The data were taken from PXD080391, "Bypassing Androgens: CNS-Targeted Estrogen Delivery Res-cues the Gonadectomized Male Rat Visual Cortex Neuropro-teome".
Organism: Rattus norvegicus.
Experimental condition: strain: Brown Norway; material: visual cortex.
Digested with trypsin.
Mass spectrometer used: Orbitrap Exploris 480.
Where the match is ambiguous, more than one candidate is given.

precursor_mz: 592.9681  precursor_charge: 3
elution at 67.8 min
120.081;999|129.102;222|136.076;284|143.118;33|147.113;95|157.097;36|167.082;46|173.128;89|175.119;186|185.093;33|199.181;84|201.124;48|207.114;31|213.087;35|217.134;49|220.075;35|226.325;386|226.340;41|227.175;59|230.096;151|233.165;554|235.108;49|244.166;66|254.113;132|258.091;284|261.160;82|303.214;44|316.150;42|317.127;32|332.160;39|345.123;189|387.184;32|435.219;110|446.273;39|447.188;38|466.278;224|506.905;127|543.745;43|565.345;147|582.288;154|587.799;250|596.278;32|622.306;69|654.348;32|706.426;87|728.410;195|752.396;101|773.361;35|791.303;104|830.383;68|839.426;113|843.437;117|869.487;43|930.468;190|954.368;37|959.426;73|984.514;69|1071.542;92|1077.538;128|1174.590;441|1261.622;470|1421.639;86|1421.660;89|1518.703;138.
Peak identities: imm. F at 120.081; y1-H2O at 129.102; y1 at 147.113; y5 at 435.219; y6 at 582.288; y8 at 752.396; y9 at 839.426
Sequence: VKNSQSFFSGLFGGSSK
Probability: 0.90
Error: -1.0 ppm
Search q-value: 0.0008
Source protein: Alpha-soluble NSF attachment protein (Napa, P54921)
Position in protein: 21-37
Species: Rattus norvegicus
Observed mass: 1775.882 Da
Order taken from the database: V1-F8, G10-L11, G13-S16
Probable second peptide in the scan: FIPC[+57.0215]SPFSDYVYKR [z=3] - y1 at 175.119; b2 at 261.160; y2 at 303.214; y3 at 466.278; y4 at 565.345; y5 at 728.410; y6 at 843.437; y7 at 930.468; y8 at 1077.538; y9 at 1174.590; y10 at 1261.622; y11 at 1421.660; y12 at 1518.703